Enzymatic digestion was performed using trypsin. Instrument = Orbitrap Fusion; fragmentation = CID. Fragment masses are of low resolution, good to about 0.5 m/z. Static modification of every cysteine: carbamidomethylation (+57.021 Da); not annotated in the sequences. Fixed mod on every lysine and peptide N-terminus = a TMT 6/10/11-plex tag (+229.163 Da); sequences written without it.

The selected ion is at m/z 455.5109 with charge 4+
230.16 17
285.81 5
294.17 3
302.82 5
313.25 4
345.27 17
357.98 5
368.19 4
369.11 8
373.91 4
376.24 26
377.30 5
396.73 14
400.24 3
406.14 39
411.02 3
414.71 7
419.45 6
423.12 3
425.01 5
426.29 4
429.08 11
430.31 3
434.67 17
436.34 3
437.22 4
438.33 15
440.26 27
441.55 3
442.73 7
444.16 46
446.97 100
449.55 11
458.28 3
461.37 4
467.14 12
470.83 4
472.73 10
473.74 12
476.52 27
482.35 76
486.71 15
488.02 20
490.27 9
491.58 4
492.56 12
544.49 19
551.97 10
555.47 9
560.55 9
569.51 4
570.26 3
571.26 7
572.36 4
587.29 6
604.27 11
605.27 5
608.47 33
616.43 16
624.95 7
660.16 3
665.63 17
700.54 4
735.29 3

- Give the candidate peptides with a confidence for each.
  {"DILEHHLQNNK": "firm"}

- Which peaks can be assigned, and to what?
  376.24 = y_1 | 490.27 = y_2 | 604.27 = y_3 | 560.55 = y_7^2 | 624.95 = y_8^2 | 345.27 = b_1 | 458.28 = b_2 | 571.26 = b_3 | 488.02 = b_6^2 | 544.49 = b_7^2 | 608.47 = b_8^2 | 406.14 = b_8^3 | 665.63 = b_9^2 | 444.16 = b_9^3 | 482.35 = b_10^3 | 440.26 = b_2-H2O | 377.30 = y_1 13C | 605.27 = y_3 13C

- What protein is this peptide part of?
  Nesprin-2 (SYNE2, Q8WXH0), residues 1124 to 1134.

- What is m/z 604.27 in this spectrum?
  The peak at m/z 604.27 comes from y_3, that is, the last 3 residues (NNK), charge 1+.